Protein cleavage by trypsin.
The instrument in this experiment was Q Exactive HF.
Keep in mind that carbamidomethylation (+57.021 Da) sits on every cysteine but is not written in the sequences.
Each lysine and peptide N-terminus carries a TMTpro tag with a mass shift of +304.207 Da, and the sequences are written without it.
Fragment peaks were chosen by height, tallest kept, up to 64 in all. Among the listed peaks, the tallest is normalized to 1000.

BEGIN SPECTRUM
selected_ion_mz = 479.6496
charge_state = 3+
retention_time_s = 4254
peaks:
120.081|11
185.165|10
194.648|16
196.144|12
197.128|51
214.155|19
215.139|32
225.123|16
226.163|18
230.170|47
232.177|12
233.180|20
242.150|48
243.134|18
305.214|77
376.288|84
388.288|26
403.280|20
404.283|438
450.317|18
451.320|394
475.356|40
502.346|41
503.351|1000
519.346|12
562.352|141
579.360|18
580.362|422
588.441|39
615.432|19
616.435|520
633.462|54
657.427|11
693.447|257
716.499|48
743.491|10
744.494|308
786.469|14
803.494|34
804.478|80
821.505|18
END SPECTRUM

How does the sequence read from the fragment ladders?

Precursor record: m/z 479.6496 | charge 3+ | neutral mass 1435.927 Da.

y series, C-terminal residue first, counted from water plus a proton (19.018):
y1 451.320: +432.302 = K(+304.21)
y2 580.362: +129.042 = E
y3 693.447: +113.085 = L/I
y4 821.505: +128.058 = Q
How far from the last y ion to MH+? 615.43 = residues not identified by this step

b series from the N-terminal end, starting value H+ (1.007):
b1 404.283: +403.276 = V with the terminal +304.21
b2 503.351: +99.068 = V
b3 616.435: +113.084 = L/I
b4 744.494: +128.059 = Q
MH+ - H2O - last b ion: 674.43 = residues not identified by this step

Matched peptide: VVLQLEK. Calculated mass: 1435.926 Da. The masses do not tell L from I, so that choice is not read from the ladders.

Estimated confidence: near certain
Ions assigned:
451.320 y1
226.163 y1^2
580.362 y2
693.447 y3
821.505 y4
404.283 b1
503.351 b2
616.435 b3
744.494 b4
562.352 y2-H2O
803.494 y4-H2O
804.478 y4-NH3
376.288 a1
475.356 a2
588.441 a3
716.499 a4
214.155 int(LQ-CO)
215.139 int(LE-CO)
225.123 int(LE-H2O)
242.150 int(LQ)
243.134 int(LE)
305.214 whole tag